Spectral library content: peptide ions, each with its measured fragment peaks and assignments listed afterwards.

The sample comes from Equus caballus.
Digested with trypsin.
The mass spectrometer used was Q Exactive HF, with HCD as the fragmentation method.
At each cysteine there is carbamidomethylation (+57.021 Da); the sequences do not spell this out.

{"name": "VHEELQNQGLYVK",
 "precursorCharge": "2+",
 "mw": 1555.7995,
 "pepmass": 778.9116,
 "mass_to_charge": [110.072, 120.082, 129.103, 130.087, 136.076, 140.071, 147.114, 164.119, 166.062, 185.093, 203.103, 209.141, 213.088, 220.109, 231.098, 235.145, 237.136, 246.182, 260.198, 263.141, 267.110, 299.171, 366.179, 396.154, 409.246, 486.295, 495.222, 518.248, 522.330, 579.353, 608.307, 707.415, 710.389, 711.368, 714.423, 715.418, 720.861, 729.376, 736.366, 761.400, 769.905, 821.455, 833.414, 850.411, 932.489, 934.467, 936.423, 949.513, 959.519, 960.520, 969.941, 978.461, 979.443, 996.535, 1035.489, 1049.497, 1062.598, 1148.574, 1191.642, 1212.557, 1302.684, 1303.668, 1311.637, 1320.686],
 "i": [31, 19, 19, 14, 23, 7, 31, 5, 46, 7, 6, 23, 8, 30, 5, 6, 100, 17, 6, 6, 11, 4, 33, 5, 17, 15, 17, 9, 4, 12, 11, 6, 4, 3, 11, 21, 5, 56, 9, 5, 7, 15, 4, 5, 8, 4, 3, 14, 4, 8, 4, 8, 4, 5, 12, 4, 19, 17, 27, 5, 5, 7, 11, 66],
 "label": ["H immonium", "", "y1-H2O+", "y1-NH3+", "Y immonium", "", "y1+", "", "", "", "", "a2+", "", "", "", "int(YV-CO)", "b2+", "y2+", "", "int(YV)", "int(HE)", "int(QGL)", "b3+", "int(HEE)", "y3+", "", "b4+", "b9++", "y4+", "y5+", "b5+", "y6+", "", "", "", "", "y12-NH3++", "y12++", "b6+", "", "prec-H2O++", "y7+", "", "b7+", "y8-NH3+", "", "", "y8+", "", "", "", "b8+", "", "", "b9+", "", "y9+", "b10+", "y10+", "", "y11-H2O+", "y11-NH3+", "b11+", "y11+"]}
Confidence in the match: 0.99

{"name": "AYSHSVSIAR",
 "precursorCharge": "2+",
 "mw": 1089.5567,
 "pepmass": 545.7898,
 "mass_to_charge": [84.045, 84.082, 86.098, 86.103, 103.149, 110.064, 110.072, 118.003, 129.103, 130.087, 136.076, 139.087, 147.113, 155.555, 175.120, 179.094, 185.130, 192.048, 197.104, 207.114, 225.100, 235.108, 244.167, 246.155, 248.161, 302.244, 302.281, 331.639, 376.215, 385.222, 419.733, 428.738, 431.206, 446.275, 459.198, 510.268, 514.302, 536.781, 632.376, 769.439, 838.464, 856.470, 1006.189],
 "i": [9, 17, 23, 4, 4, 6, 71, 4, 17, 6, 44, 4, 7, 4, 26, 9, 5, 4, 14, 56, 33, 22, 5, 6, 9, 10, 6, 4, 16, 48, 17, 47, 14, 25, 5, 12, 6, 8, 100, 27, 6, 49, 5],
 "label": ["", "", "L/I immonium", "", "", "", "H immonium", "", "", "", "Y immonium", "", "", "", "y1+", "", "int(IA)", "", "int(SH-CO)", "a2+", "int(SH)", "b2+", "", "y2+", "", "", "", "", "y7-H2O++", "y7++", "y8-H2O++", "y8++", "a4+", "y4+", "b4+", "y9++", "", "prec-H2O++", "y6+", "y7+", "y8-H2O+", "y8+", ""]}
Confidence in the match: 0.99